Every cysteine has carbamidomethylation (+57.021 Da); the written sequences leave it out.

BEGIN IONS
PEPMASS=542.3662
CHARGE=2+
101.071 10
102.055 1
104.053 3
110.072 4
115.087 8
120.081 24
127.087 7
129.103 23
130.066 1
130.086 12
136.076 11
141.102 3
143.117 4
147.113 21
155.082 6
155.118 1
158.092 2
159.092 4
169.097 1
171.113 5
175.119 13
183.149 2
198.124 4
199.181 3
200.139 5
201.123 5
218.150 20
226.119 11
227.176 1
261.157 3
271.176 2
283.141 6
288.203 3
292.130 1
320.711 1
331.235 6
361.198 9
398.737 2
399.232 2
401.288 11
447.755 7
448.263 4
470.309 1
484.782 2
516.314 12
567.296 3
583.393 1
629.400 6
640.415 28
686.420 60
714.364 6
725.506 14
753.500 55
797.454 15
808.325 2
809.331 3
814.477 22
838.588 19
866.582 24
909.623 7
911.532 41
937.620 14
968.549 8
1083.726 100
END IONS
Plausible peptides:
1) RISLLGIIAK (99%)
Modified residues: none
Formula: C50H94N14O12
Calculated mass: 1082.7176 Da
Share of listed intensity explained: 50%
Backbone bonds with an ion: 6 of 9
Source protein: Uncharacterized protein (Tb06.30P15.360, Q586H9)
Location: 367-376
Taxon: Trypanosoma brucei
Measured neutral mass: 1082.718 Da
Order not fixed by the main ion series: R1-L4
Interpreted peaks:
  1083.73 parent
  753.50 b7
  640.42 b6
  866.58 b8
  129.10 y1-H2O
  147.11 y1
  218.15 y2
  838.59 a8
  725.51 a7
  937.62 b9
  130.09 y1-NH3
  909.62 a9
  331.24 y3
  200.14 y2-H2O
  201.12 y2-NH3
  320.71 b6^2
  583.39 b5
  470.31 b4

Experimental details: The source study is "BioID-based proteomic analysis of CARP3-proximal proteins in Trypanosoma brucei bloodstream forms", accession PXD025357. The biological source of the sample is Trypanosoma brucei. The sample: material: cells; time: bloodstream form. Protein cleavage by trypsin. Acquired on Q Exactive. Peaks come from MaxQuant's processed lists, in which most multiply charged fragments are given as 1+.